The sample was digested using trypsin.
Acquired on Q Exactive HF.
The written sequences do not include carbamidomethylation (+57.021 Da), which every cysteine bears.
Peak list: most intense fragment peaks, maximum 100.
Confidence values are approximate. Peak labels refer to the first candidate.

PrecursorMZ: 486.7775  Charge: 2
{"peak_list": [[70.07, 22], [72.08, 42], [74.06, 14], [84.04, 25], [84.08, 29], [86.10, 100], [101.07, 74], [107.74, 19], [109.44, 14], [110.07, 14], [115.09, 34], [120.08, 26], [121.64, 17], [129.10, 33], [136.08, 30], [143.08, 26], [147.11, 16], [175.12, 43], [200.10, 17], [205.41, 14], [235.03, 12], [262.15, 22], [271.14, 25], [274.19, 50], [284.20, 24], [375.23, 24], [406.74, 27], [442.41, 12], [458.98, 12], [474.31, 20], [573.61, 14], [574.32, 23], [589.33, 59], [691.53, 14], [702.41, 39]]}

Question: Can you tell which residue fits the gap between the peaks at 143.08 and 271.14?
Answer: Gap: 128.06 | Match: glutamine (Q) | Residue mass: 128.06

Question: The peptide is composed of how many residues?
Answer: 9 amino acid residues.

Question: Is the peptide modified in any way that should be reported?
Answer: No modifications to list.

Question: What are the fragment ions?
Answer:
| m/z | ion |
|---|---|
| 72.08 | imm. V |
| 84.04 | imm. Q-NH3 |
| 86.10 | imm. L/I |
| 101.07 | imm. Q |
| 115.09 | a2 |
| 143.08 | b2 |
| 175.12 | y1 |
| 200.10 | int(AQ) |
| 262.15 | y2 |
| 271.14 | b3 |
| 375.23 | y3 |
| 406.74 | y7-H2O 2+ |
| 589.33 | y5 |
| 702.41 | y6 |

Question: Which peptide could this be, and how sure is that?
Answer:
  AAQIDVLSR (prob. 0.99)